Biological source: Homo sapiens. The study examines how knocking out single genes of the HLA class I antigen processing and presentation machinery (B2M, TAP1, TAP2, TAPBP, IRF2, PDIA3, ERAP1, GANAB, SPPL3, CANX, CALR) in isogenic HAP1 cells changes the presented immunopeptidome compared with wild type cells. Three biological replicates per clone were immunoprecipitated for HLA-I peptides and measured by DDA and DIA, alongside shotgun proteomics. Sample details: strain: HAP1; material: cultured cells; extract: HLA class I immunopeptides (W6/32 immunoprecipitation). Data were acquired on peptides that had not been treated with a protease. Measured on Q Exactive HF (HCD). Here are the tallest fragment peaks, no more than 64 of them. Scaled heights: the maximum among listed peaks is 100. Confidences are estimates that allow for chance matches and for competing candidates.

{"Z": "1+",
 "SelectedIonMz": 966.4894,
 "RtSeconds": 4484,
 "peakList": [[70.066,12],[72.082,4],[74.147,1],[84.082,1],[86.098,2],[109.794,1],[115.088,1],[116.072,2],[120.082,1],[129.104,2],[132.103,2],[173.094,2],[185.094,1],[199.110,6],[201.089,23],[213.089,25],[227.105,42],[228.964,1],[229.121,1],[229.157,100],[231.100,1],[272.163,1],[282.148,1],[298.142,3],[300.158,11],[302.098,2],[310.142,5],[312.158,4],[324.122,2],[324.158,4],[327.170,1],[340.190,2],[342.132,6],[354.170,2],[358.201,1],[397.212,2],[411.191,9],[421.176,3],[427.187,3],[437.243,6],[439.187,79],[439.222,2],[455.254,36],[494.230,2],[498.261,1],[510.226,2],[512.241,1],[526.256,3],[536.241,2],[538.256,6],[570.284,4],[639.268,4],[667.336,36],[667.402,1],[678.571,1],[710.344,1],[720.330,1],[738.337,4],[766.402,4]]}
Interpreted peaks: 132.103 = y1 | 229.157 = y2 | 358.201 = y3 | 455.254 = y4 | 570.284 = y5 | 667.336 = y6 | 766.402 = y7 | 201.089 = b2 | 300.158 = b3 | 397.212 = b4 | 512.241 = b5 | 738.337 = b7 | 340.190 = y3-H2O | 437.243 = y4-H2O | 494.230 = b5-H2O | 720.330 = b7-H2O | 173.094 = a2 | 272.163 = a3 | 710.344 = a7 | 185.094 = internal PD-CO | 199.110 = internal PE-CO | 213.089 = internal PD | 227.105 = internal PE | 229.121 = internal EV | 310.142 = internal PDP | 312.158 = internal VPD | 324.122 = internal DPE-H2O | 324.158 = internal PEP | 342.132 = internal DPE | 439.187 = internal PDPE | 536.241 = internal PDPEP | 70.066 = imm. P | 72.082 = imm. V | 86.098 = imm. L/I
Candidates, best first:
- AEVPDPEPL (very strong, 99%)
Mods: none; Chemical formula: C43H67N9O16; Calculated mass: 965.4706 Da; Precursor mass error: +11.9 ppm; Bonds covered: 7 of 8; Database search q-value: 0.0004; Protein: Transcription factor EB (TFEB, P19484); Protein's organism: Homo sapiens; Observed mass: 965.482 Da; Order not fixed by the main ion series: A1-E2